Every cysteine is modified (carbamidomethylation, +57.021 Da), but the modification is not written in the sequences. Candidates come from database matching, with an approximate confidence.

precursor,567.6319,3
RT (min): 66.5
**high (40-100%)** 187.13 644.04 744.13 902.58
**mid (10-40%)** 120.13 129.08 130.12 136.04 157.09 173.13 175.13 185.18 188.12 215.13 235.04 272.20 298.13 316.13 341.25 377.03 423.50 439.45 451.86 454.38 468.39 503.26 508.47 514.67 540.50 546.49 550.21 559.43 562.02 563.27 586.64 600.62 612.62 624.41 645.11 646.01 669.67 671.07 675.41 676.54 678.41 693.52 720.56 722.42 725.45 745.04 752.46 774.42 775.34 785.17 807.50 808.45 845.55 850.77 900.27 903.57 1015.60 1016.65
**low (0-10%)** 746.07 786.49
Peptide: DVTVDGVLGAVGGREEK
Confidence: 0.99
Competing matches: none close
Modifications: none
Monoisotopic mass: 1699.8741 Da
Precursor mass error: -0.1 ppm
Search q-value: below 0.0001
From protein: Cupin domain-containing protein (TGME49_213040, S8F8V9)
Residues: 1482-1498
Residues the ladder does not order: D1-V2, G6-V7, G12-K17
Annotation: y6 (675.41), y7 (774.42), y8 (845.55), y8²⁺ (423.50), y9 (902.58), y9²⁺ (451.86), y10 (1015.60), y10²⁺ (508.47), y12²⁺ (586.64), y13²⁺ (644.04), y14²⁺ (693.52), y15²⁺ (744.13), b2 (215.13), b3 (316.13), a2 (187.13), y9 iso1 (903.57), y10 iso1 (1016.65)

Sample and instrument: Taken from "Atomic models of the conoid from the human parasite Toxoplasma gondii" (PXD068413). The sample was obtained from Toxoplasma gondii. Enzyme used for proteolysis: trypsin. Spectra were acquired on Orbitrap Eclipse. Fragments were measured at unit resolution, so match them within 0.5 m/z.